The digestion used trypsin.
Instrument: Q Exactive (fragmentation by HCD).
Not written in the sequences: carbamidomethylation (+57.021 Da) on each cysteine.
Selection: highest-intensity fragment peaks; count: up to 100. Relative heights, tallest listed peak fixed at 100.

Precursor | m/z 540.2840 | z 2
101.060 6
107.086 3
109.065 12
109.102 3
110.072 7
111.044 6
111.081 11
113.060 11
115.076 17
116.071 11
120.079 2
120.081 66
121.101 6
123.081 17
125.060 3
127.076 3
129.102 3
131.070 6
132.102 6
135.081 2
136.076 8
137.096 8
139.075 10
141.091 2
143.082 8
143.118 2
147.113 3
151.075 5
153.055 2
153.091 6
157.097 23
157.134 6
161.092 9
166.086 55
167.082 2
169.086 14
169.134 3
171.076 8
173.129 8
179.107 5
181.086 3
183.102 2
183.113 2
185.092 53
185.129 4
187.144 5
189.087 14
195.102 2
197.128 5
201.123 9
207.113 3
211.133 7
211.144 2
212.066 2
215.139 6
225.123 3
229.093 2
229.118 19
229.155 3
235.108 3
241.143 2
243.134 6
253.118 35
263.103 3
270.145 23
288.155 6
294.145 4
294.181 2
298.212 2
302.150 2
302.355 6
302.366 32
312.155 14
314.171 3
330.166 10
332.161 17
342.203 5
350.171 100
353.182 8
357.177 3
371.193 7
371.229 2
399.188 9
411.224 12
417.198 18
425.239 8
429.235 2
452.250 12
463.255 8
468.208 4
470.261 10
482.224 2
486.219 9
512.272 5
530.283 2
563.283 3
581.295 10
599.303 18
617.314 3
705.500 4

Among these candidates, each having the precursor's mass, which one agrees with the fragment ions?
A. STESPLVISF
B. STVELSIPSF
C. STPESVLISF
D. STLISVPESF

The answer is B, STVELSIPSF. Ion types: b and y; matched: 3 for A, 9 for B, 3 for C and 3 for D.

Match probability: 99%
Assignments: 120.081 is imm F | 157.097 is internal PS-CO | 161.092 is a2 | 166.086 is y1 | 167.082 is internal PS-H2O | 171.076 is b2-H2O | 173.129 is internal TV-CO | 183.113 is internal TV-H2O | 185.092 is internal PS | 189.087 is b2 | 201.123 is internal TV | 211.144 is internal IP | 215.139 is internal EL-CO | 225.123 is internal EL-H2O | 229.118 is internal VE | 235.108 is y2-H2O | 243.134 is internal EL | 253.118 is y2 | 270.145 is b3-H2O | 288.155 is b3 | 312.155 is internal TVE-H2O | 330.166 is internal TVE | 332.161 is y3-H2O | 342.203 is internal VEL | 350.171 is y3 | 399.188 is b4-H2O | 417.198 is b4 | 429.235 is internal VELS | 463.255 is y4 | 512.272 is b5-H2O | 530.283 is b5 | 599.303 is b6-H2O | 617.314 is b6